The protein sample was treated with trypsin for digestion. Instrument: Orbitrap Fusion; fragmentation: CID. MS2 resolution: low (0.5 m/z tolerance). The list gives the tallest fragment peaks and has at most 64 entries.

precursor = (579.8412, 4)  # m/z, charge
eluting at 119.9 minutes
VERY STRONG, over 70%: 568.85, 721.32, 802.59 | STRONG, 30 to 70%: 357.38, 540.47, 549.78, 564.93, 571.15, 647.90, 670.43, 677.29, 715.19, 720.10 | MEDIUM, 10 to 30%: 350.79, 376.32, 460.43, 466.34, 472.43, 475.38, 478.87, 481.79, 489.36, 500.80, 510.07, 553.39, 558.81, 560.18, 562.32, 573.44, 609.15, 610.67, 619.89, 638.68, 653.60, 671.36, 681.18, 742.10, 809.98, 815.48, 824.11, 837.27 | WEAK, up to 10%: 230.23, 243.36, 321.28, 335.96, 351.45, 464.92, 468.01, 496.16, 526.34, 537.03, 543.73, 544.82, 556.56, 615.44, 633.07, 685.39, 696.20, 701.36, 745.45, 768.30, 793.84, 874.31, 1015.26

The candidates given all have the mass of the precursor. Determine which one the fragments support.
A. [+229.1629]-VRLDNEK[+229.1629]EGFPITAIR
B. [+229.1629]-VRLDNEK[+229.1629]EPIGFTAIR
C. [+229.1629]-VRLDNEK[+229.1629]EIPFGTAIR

A
Match counts for b and y ions: 21 for A, 17 for B and 16 for C.

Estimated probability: 0.99
Interpreted peaks: 460.43 is y4, 573.44 is y5, 670.43 is y6, 335.96 is y6^2, 681.18 is y10^2, 745.45 is y11^2, 802.59 is y12^2, 243.36 is b2^2, 357.38 is b4^2, 478.87 is b6^2, 481.79 is b8^3, 500.80 is b9^3, 824.11 is b10^2, 549.78 is b10^3, 619.89 is b12^3, 1015.26 is b14^2, 677.29 is b14^3, 715.19 is b15^3, 685.39 is a4